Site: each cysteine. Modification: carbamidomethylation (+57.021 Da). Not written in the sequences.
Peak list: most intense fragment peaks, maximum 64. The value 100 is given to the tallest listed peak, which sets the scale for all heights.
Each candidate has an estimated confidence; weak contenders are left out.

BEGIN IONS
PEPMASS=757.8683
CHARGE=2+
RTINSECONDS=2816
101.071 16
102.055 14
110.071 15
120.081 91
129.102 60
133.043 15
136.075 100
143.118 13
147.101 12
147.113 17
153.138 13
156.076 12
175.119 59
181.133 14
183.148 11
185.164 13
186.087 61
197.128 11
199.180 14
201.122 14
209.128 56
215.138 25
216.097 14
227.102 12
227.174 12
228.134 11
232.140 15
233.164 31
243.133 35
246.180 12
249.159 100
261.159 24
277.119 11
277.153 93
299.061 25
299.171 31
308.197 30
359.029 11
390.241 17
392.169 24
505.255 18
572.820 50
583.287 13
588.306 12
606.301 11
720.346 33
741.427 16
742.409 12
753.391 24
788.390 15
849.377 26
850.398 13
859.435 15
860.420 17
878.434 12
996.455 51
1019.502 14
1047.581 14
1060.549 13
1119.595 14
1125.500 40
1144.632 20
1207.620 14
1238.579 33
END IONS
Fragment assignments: y1 at 175.119; y2 at 232.140; y3 at 392.169; y4 at 505.255; y5 at 606.301; y6 at 720.346; y7 at 849.377; y8 at 996.455; y9 at 1125.500; y10 at 1238.579; b2 at 277.153; b3 at 390.241; a2 at 249.159; int TI-H2O at 197.128; int LL-CO at 199.180; int TI at 215.138; int NT at 216.097; int LL at 227.174; int LE at 243.133; int EF at 277.119; imm. E at 102.055; imm. F at 120.081; imm. C(cam) at 133.043; imm. Y at 136.075
ID: YLLEFENTICGR - near certain, 99%
Mods: only the fixed ones; Chemical formula: C67H103N17O21S; Monoisotopic mass: 1513.7235 Da; Explained intensity: 52%; Backbone bonds with an ion: 10 of 11; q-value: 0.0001; Neutral mass: 1513.722 Da; Residues whose order the peaks leave open: Y1-L2

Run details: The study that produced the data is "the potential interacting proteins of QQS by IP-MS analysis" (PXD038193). The sample was taken from Arabidopsis thaliana. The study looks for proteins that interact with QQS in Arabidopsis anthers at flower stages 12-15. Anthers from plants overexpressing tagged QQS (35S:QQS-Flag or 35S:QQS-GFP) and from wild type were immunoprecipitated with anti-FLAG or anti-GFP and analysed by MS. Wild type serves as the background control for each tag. Sample conditions: material: anthers; time: flower stage 12-15; genotype: QQS overexpression (35S:QQS-GFP); extract: anti-GFP immunoprecipitation. The protease used was trypsin. Which instrument and fragmentation? LTQ and HCD.